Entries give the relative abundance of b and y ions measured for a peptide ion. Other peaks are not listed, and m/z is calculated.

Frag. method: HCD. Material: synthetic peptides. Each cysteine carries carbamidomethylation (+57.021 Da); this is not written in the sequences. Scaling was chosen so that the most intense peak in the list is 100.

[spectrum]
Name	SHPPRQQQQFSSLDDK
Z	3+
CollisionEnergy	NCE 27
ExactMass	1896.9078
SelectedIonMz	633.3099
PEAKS
147.1128 -- 5 y1+
189.0870 -- 1 y3++
225.0982 -- 36 b2+
262.1397 -- 6 y2+
288.1561 -- 1 b5++
322.1510 -- 1 b3+
470.2245 -- 1 y8++
534.2538 -- 1 y9++
577.2828 -- 1 y5+
617.8074 -- 1 b10++
661.3234 -- 1 b11++
664.3148 -- 1 y6+
704.8395 -- 1 b12++
740.3630 -- 1 y12++
788.8893 -- 7 y13++
811.3832 -- 1 y7+
818.8950 -- 4 b14++
837.4157 -- 100 y14++
876.4084 -- 2 b15++

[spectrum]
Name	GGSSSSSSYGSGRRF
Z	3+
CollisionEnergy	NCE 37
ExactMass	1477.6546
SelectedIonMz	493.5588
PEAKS
115.0502 -- 11 b2+
166.0863 -- 1 y1+
202.0822 -- 11 b3+
268.1586 -- 1 y4++
289.1143 -- 1 b4+
311.6746 -- 1 y5++
322.1874 -- 3 y2+
340.1854 -- 4 y6++
421.7170 -- 7 y7++
465.2330 -- 16 y8++
508.7491 -- 41 y9++
552.2651 -- 75 y10++
595.7811 -- 100 y11++
639.2971 -- 49 y12++
679.3634 -- 2 y6+
682.8131 -- 15 y13++
711.3239 -- 1 y14++
842.4268 -- 1 y7+
1016.4908 -- 1 y9+

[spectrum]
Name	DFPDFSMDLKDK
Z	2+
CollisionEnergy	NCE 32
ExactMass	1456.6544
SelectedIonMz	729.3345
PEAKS
147.1128 -- 7 y1+
262.1397 -- 16 y2+
263.1026 -- 10 b2+
360.1554 -- 15 b3+
390.2347 -- 11 y3+
475.1823 -- 2 b4+
492.2469 -- 5 y8++
503.3188 -- 19 y4+
549.7604 -- 4 y9++
598.2868 -- 100 y10++
618.3457 -- 11 y5+
671.8210 -- 3 y11++
709.2828 -- 1 b6+
749.3862 -- 15 y6+
836.4182 -- 33 y7+
983.4866 -- 47 y8+
1098.5135 -- 38 y9+
1195.5664 -- 46 y10+

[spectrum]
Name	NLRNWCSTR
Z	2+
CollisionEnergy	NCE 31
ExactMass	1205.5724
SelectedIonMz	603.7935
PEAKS
175.1190 -- 100 y1+
228.1343 -- 15 b2+
276.1666 -- 12 y2+
363.1987 -- 12 y3+
384.2354 -- 15 b3+
490.2300 -- 14 y7++
523.2293 -- 17 y4+
709.3086 -- 41 y5+
823.3516 -- 84 y6+
844.3882 -- 16 b6+
931.4203 -- 15 b7+
1032.4680 -- 16 b8+

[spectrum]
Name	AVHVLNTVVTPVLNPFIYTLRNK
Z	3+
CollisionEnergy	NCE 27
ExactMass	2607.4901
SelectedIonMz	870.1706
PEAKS
147.1128 -- 25 y1+
308.1717 -- 69 b3+
407.2401 -- 32 b4+
517.8033 -- 25 b10++
520.3242 -- 28 b5+
576.3322 -- 55 y9++
633.3537 -- 24 y10++
634.3671 -- 27 b6+
689.8957 -- 27 y11++
794.4519 -- 34 y6+
834.4832 -- 34 b8+
838.4802 -- 32 y14++
888.0143 -- 22 y15++
933.5516 -- 25 b9+
937.5486 -- 29 y16++
988.0724 -- 26 y17++
1034.5994 -- 40 b10+
1045.0939 -- 33 y18++
1101.6359 -- 71 y19++
1151.1700 -- 33 y20++
1151.6571 -- 100 y9+
1265.7001 -- 27 y10+

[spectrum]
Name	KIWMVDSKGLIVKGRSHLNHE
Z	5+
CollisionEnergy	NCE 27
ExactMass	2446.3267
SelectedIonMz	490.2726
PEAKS
148.0604 -- 12 y1+
242.1863 -- 2 b2+
285.1194 -- 1 y2+
359.8564 -- 2 y9+++
392.8793 -- 2 y10+++
428.2656 -- 2 b3+
475.2336 -- 9 y8++
487.2758 -- 100 y13+++
529.9741 -- 3 y14+++
539.2811 -- 14 y9++
558.9848 -- 17 y15+++
559.3061 -- 20 b4+
579.8206 -- 4 b10++
588.8152 -- 8 y10++
597.3271 -- 30 y16+++
630.3499 -- 17 y17+++
636.3627 -- 3 b11++
645.3573 -- 3 y11++
646.0365 -- 2 b17+++
658.3745 -- 3 b5+
674.0301 -- 16 y18+++
730.4100 -- 8 y13++
736.0565 -- 4 y19+++
773.4014 -- 12 b6+

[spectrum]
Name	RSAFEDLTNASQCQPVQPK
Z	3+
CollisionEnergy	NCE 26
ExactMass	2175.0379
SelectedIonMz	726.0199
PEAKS
147.1128 -- 7 y1+
158.0924 -- 2 b3++
244.1656 -- 100 y2+
284.6763 -- 3 y5++
315.1775 -- 2 b3+
348.7056 -- 1 y6++
353.6614 -- 3 b6++
372.2242 -- 19 y3+
410.2034 -- 6 b7++
428.7209 -- 8 y7++
460.7273 -- 12 b8++
462.2459 -- 3 b4+
471.2926 -- 2 y4+
492.7502 -- 3 y8++
517.7487 -- 7 b9++
536.2662 -- 6 y9++
553.2673 -- 44 b10++
568.3453 -- 68 y5+
591.2885 -- 8 b5+
596.7833 -- 6 b11++
628.8062 -- 1 y11++
660.8126 -- 4 b12++
696.4039 -- 13 y6+
706.3155 -- 31 b6+
740.8279 -- 10 b13++
804.8572 -- 7 b14++
819.3995 -- 34 b7+
853.3835 -- 3 b15++
856.4346 -- 46 y7+
857.9069 -- 1 y15++
902.9178 -- 5 b16++
920.4472 -- 21 b8+
966.9471 -- 5 b17++
966.9597 -- 5 y17++
984.4931 -- 20 y8+
1034.4901 -- 22 b9+
1071.5251 -- 30 y9+
1105.5272 -- 23 b10+
1142.5623 -- 7 y10+
1192.5593 -- 13 b11+
1256.6052 -- 6 y11+
1320.6179 -- 12 b12+
1357.6528 -- 1 y12+
1480.6486 -- 4 b13+
1608.7072 -- 16 b14+

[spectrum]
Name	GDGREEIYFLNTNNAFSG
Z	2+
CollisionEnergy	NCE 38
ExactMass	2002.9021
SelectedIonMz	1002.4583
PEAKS
163.0713 -- 23 y2+
310.1397 -- 7 y3+
386.1783 -- 21 b4+
515.2208 -- 24 b5+
644.2634 -- 100 b6+
757.3475 -- 63 b7+
920.4108 -- 81 b8+
921.4263 -- 15 b16++
1067.4792 -- 97 b9+
1180.5634 -- 53 b10+
1294.6062 -- 36 b11+
1395.6539 -- 8 b12+
1509.6969 -- 8 b13+